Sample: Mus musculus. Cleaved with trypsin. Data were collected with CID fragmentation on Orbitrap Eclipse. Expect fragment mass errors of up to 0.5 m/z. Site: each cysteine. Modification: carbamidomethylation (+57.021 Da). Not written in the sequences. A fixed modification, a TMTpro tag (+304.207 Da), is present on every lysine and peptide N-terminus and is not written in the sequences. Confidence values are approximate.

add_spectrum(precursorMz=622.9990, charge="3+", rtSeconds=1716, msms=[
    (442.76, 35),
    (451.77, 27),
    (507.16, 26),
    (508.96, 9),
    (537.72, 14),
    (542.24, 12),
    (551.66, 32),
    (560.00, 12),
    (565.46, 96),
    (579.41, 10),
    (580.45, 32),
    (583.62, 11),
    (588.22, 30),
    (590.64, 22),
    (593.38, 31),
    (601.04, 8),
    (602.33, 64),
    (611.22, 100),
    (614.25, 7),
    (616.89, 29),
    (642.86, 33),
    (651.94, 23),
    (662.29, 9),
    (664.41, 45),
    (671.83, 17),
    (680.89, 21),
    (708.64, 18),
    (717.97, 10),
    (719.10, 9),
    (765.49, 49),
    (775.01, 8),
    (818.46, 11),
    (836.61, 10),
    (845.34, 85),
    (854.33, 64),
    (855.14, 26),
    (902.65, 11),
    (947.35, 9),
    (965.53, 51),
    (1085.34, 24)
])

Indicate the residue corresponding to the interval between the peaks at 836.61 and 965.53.
The spacing of 128.92 matches glutamate (E), whose residue mass is 129.04.

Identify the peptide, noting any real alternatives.
SDGQGSEHTVNK (98%)

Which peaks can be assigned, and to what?
451.77 y5++
507.16 b2+
551.66 b8++
560.00 y7++
565.46 y2+
579.41 y8-H2O++
588.22 y8++
593.38 b9-H2O++
602.33 b9++
651.94 b10++
664.41 y3+
680.89 y10++
765.49 y4+
818.46 b6-H2O+
836.61 b6+
902.65 y5+
965.53 b7+